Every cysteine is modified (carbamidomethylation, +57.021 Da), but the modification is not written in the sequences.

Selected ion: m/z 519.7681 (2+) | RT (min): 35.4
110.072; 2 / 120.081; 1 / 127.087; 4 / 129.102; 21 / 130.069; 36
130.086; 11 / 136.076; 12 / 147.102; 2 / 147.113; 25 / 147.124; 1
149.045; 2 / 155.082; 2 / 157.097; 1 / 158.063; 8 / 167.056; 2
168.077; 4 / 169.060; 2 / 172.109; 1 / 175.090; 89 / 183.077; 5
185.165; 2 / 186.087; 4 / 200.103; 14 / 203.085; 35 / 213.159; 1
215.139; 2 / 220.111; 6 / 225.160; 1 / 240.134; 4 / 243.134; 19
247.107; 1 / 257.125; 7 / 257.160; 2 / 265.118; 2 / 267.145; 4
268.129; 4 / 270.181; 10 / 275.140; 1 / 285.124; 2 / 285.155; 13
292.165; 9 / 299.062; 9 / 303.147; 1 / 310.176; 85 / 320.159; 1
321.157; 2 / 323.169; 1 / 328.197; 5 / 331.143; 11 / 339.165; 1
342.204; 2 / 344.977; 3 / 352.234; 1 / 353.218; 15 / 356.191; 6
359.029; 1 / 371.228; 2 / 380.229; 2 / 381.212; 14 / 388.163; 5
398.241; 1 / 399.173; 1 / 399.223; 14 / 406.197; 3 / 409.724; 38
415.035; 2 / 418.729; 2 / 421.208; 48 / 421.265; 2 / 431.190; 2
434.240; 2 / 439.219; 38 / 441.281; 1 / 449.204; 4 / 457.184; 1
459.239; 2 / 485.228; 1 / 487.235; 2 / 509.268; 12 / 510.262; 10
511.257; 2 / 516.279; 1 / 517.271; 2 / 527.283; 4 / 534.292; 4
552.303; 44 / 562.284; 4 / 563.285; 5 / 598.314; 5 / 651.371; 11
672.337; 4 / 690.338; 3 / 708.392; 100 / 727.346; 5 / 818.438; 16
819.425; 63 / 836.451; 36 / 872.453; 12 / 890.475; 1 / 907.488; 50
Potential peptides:
1. MAQGVIEYK (possible)
2. MAQGVLEYK (possible)
Fragment matches (best match): 147.113 -> y1; 310.176 -> y2; 439.219 -> y3; 552.303 -> y4; 651.371 -> y5; 708.392 -> y6; 836.451 -> y7; 418.729 -> y7 2+; 907.488 -> y8; 203.085 -> b2; 331.143 -> b3; 388.163 -> b4; 487.235 -> b5; 129.102 -> y1-H2O; 130.086 -> y1-NH3; 292.165 -> y2-H2O; 421.208 -> y3-H2O; 534.292 -> y4-H2O; 818.438 -> y7-H2O; 819.425 -> y7-NH3; 409.724 -> y7-H2O 2+; 175.090 -> a2; 303.147 -> a3; 459.239 -> a5; 511.257 -> precursor-NH3 2+; 157.097 -> int. GV; 172.109 -> int. AQ-CO; 185.165 -> int. VI-CO; 186.087 -> int. QG; 200.103 -> int. AQ; 213.159 -> int. VI; 215.139 -> int. IE-CO; 243.134 -> int. IE; 257.125 -> int. AQG; 270.181 -> int. GVI; 285.155 -> int. QGV; 342.204 -> int. VIE; 356.191 -> int. AQGV; 398.241 -> int. QGVI; 399.223 -> int. GVIE; 406.197 -> int. IEY; 136.076 -> Imm-Y

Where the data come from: The sample comes from Homo sapiens. MS/MS fragmentation: HCD.